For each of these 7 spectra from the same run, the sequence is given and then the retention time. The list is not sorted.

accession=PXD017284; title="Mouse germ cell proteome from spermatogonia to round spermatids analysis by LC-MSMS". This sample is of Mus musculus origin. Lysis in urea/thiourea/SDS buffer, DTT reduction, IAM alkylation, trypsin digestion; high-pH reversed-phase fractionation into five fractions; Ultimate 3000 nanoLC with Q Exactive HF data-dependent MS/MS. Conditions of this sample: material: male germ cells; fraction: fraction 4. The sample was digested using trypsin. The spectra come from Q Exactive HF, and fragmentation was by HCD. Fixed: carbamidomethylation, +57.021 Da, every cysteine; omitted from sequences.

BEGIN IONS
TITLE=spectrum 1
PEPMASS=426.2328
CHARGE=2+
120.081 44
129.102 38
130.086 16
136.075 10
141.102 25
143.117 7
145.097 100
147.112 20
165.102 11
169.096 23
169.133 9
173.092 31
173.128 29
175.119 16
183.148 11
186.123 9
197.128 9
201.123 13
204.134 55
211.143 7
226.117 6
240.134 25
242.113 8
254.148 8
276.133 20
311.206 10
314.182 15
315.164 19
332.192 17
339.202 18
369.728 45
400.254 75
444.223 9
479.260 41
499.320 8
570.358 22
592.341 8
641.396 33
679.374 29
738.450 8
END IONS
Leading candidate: TASIFQGK
Estimated confidence: 99%
Marked peaks: 120.081 -> immonium F | 129.102 -> y1-H2O | 130.086 -> y1-NH3 | 145.097 -> a2 | 147.112 -> y1 | 173.092 -> b2 | 173.128 -> SI-CO internal | 186.123 -> y2-H2O | 201.123 -> SI internal | 204.134 -> y2 | 240.134 -> y4^2 | 242.113 -> b3-H2O | 276.133 -> FQ internal | 314.182 -> y3-H2O | 315.164 -> y3-NH3 | 332.192 -> y3 | 479.260 -> y4 | 592.341 -> y5 | 679.374 -> y6
Apparently also in the isolation window: IPAAVPVGK, charge 2, m/z 426.27; its peaks: 211.143 -> b2 | 400.254 -> y4 | 499.320 -> y5 | 570.358 -> y6 | 641.396 -> y7 | 738.450 -> y8
Recorded at 30.8 min

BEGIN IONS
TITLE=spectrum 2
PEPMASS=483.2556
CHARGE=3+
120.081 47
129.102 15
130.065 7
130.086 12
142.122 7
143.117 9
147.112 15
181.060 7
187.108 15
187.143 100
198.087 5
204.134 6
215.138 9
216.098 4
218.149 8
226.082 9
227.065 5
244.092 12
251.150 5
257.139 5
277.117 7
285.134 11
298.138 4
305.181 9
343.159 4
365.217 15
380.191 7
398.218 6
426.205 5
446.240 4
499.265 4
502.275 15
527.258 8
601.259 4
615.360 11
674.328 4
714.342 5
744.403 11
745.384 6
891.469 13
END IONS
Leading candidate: TLQDVFELHFAK
Estimated confidence: 99%
Marked peaks: 120.081 -> immonium F | 129.102 -> y1-H2O | 130.086 -> y1-NH3 | 147.112 -> y1 | 187.143 -> a2 | 215.138 -> b2 | 216.098 -> QD-CO internal | 218.149 -> y2 | 244.092 -> QD internal | 251.150 -> LH internal | 257.139 -> HF-CO internal | 277.117 -> FE internal | 285.134 -> HF internal | 343.159 -> QDV internal | 365.217 -> y3 | 380.191 -> ELH internal | 398.218 -> LHF internal | 446.240 -> y7^2 | 502.275 -> y4 | 527.258 -> FELH internal | 615.360 -> y5 | 744.403 -> y6 | 891.469 -> y7
Recorded at 75.1 min

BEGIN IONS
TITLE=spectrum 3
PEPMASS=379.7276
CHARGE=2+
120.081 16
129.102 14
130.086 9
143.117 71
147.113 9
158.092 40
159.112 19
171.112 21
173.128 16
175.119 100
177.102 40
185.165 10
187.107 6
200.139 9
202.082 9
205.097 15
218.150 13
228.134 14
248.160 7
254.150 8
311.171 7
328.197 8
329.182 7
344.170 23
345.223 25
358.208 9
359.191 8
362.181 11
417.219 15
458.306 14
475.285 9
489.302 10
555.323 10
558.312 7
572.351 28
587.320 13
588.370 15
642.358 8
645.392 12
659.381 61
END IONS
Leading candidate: VSNIGLR
Estimated confidence: 99%
Marked peaks: 143.117 -> IG-CO internal | 158.092 -> y1-NH3 | 159.112 -> a2 | 171.112 -> IG internal | 175.119 -> y1 | 187.107 -> b2 | 200.139 -> NI-CO internal | 202.082 -> SN internal | 228.134 -> NI internal | 328.197 -> y3-NH3 | 345.223 -> y3 | 458.306 -> y4 | 555.323 -> y5-NH3 | 572.351 -> y5 | 642.358 -> y6-NH3 | 659.381 -> y6
Recorded at 23.4 min

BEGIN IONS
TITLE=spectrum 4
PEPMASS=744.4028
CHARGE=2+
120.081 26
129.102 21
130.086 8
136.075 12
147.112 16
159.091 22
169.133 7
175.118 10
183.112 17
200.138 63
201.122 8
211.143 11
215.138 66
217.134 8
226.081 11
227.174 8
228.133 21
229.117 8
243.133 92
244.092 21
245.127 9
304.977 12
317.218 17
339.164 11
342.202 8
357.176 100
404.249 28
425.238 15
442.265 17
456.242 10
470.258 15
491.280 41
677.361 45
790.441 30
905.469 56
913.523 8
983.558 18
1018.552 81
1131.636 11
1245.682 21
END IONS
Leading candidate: LENILDIWSSGLK
Estimated confidence: 99%
Marked peaks: 129.102 -> y1-H2O | 130.086 -> y1-NH3 | 147.112 -> y1 | 159.091 -> immonium W | 200.138 -> NI-CO internal | 201.122 -> LD-CO internal | 215.138 -> a2 | 226.081 -> EN-H2O internal | 227.174 -> IL internal | 228.133 -> NI internal | 229.117 -> LD internal | 243.133 -> b2 | 244.092 -> EN internal | 317.218 -> y3 | 339.164 -> b3-H2O | 342.202 -> ILD internal | 357.176 -> b3 | 404.249 -> y4 | 442.265 -> a4 | 456.242 -> NILD internal | 470.258 -> b4 | 491.280 -> y5 | 677.361 -> y6 | 790.441 -> y7 | 905.469 -> y8 | 1018.552 -> y9 | 1131.636 -> y10 | 1245.682 -> y11
Recorded at 84.3 min

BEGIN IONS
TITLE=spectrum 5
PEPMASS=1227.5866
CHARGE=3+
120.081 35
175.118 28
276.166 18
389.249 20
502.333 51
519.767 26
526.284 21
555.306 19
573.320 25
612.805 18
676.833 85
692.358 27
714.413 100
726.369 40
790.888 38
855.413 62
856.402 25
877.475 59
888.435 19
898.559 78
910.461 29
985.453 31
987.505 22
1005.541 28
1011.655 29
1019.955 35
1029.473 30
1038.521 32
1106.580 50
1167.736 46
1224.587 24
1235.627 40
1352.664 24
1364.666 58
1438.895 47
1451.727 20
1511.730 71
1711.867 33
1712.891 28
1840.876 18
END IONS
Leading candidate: RGPPFHFAQWQVEEMESLFEETQYPDLLTR
Estimated confidence: 99%
Marked peaks: 120.081 -> immonium F | 175.118 -> y1 | 276.166 -> y2 | 389.249 -> y3 | 502.333 -> y4 | 519.767 -> b9^2 | 555.306 -> b5 | 612.805 -> b10^2 | 676.833 -> b11^2 | 692.358 -> b6 | 714.413 -> y6 | 726.369 -> b12^2 | 790.888 -> b13^2 | 855.413 -> b14^2 | 877.475 -> y7 | 910.461 -> b8 | 985.453 -> b16^2 | 1005.541 -> y8 | 1019.955 -> b17-H2O^2 | 1038.521 -> b9 | 1106.580 -> y9 | 1235.627 -> y10 | 1352.664 -> b11 | 1364.666 -> y11 | 1451.727 -> b12 | 1511.730 -> y12 | 1840.876 -> p^2
Recorded at 85.3 min

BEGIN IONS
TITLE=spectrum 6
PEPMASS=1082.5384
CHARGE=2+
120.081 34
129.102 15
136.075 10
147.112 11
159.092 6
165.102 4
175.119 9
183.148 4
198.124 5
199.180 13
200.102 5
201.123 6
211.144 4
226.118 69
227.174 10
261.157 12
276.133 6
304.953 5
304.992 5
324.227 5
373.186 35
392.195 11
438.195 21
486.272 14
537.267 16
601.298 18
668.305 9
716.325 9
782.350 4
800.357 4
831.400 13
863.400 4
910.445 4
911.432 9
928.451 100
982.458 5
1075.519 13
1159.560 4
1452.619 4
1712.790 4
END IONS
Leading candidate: ILPQFLDDFFPPQDVMNK
Estimated confidence: 99%
Marked peaks: 120.081 -> immonium F | 129.102 -> y1-H2O | 147.112 -> y1 | 183.148 -> LP-CO internal | 198.124 -> PQ-CO internal | 199.180 -> a2 | 211.144 -> LP internal | 226.118 -> PQ internal | 227.174 -> b2 | 261.157 -> y2 | 276.133 -> QF internal | 324.227 -> b3 | 373.186 -> PQF internal | 392.195 -> y3 | 438.195 -> PPQD internal | 486.272 -> LPQF internal | 537.267 -> PPQDV internal | 601.298 -> PQFLD internal | 668.305 -> PPQDVM internal | 716.325 -> PQFLDD internal | 831.400 -> y7 | 910.445 -> y8-H2O | 911.432 -> y8-NH3 | 928.451 -> y8 | 1075.519 -> y9 | 1712.790 -> y14
Recorded at 85.7 min

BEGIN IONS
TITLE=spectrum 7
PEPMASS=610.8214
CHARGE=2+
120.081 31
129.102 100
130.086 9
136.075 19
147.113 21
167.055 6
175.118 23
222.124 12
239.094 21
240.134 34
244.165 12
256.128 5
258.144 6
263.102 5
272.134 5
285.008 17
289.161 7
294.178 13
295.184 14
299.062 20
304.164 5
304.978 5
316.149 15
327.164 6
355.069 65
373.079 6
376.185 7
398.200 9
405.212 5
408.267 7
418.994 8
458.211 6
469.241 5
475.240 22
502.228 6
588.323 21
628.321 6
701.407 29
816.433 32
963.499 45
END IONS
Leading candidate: EKFDLIWNR
Estimated confidence: 99%
Marked peaks: 120.081 -> immonium F | 175.118 -> y1 | 240.134 -> b2-H2O | 258.144 -> b2 | 272.134 -> y2-NH3 | 289.161 -> y2 | 376.185 -> FDL internal | 405.212 -> b3 | 458.211 -> y3-NH3 | 475.240 -> y3 | 502.228 -> b4-H2O | 588.323 -> y4 | 701.407 -> y5 | 816.433 -> y6 | 963.499 -> y7
Recorded at 59.7 min